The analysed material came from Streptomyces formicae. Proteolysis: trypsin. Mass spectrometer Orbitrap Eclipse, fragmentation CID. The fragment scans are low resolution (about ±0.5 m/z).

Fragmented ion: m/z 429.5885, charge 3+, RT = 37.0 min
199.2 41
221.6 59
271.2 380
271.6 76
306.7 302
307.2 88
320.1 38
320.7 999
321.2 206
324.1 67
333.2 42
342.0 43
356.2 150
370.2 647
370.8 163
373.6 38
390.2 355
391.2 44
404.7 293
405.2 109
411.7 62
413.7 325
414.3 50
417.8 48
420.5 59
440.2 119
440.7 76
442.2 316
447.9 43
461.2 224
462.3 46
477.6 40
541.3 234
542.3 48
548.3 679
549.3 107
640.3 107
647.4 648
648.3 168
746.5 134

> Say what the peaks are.
221.6 b1 2+ | 271.2 b2 2+ | 320.7 b3 2+ | 324.1 y7 2+ | 333.2 y3 | 370.2 b4 2+ | 373.6 y8 2+ | 390.2 y4 | 391.2 y4 iso1 | 404.7 b5-H2O 2+ | 413.7 b5 2+ | 440.2 b6-H2O 2+ | 442.2 b1 | 461.2 y5 | 462.3 y5 iso1 | 541.3 b2 | 542.3 b2 iso1 | 548.3 y6 | 549.3 y6 iso1 | 640.3 b3 | 647.4 y7 | 648.3 y7 iso1 | 746.5 y8

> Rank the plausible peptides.
(+304.21)-HVVVSAGGTR
Confidence: very high

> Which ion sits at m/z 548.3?
mz=548.3; ion=y6; description=the last 6 residues (SAGGTR), charge 1+

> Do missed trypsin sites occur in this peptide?
None present.

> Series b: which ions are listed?
b1, b2, b3, b4 and b5.

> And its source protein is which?
Coenzyme A biosynthesis bifunctional protein CoaBC (coaBC, A0A291Q443), residues 190 to 199.